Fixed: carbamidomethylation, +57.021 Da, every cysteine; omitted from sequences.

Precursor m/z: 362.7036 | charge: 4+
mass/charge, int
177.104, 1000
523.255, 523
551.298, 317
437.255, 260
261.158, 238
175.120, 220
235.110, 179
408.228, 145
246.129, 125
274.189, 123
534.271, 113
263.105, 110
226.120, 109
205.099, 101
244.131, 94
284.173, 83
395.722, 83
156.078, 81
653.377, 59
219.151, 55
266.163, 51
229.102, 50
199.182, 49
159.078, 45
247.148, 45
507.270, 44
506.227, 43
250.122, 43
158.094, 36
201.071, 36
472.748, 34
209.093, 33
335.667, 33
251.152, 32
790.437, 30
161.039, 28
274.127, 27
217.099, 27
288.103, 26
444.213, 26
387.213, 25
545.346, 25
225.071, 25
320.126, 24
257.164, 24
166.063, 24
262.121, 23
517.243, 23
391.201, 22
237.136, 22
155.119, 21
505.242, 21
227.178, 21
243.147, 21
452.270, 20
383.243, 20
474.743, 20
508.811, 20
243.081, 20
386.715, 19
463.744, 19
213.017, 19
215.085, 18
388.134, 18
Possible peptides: {"GTCILLHGNVVHK": "fairly confident"}
Modified residues: only the fixed ones; Elemental formula: C63H106N20O17S; Monoisotopic mass: 1446.7766 Da; Cleavages seen: 7 of 12; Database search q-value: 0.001
Assigned peaks: 284.17 [y2], 383.24 [y3], 653.38 [y6], 790.44 [y7], 395.72 [y7 2+], 452.27 [y8 2+], 508.81 [y9 2+], 159.08 [b2], 266.16 [y2-H2O], 387.21 [y7-NH3 2+], 474.74 [b9-H2O 2+]

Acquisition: Source species: Bombyx mori. The peptides result from digestion with trypsin. The mass spectrometer used was Orbitrap Exploris 480, with HCD as the fragmentation method.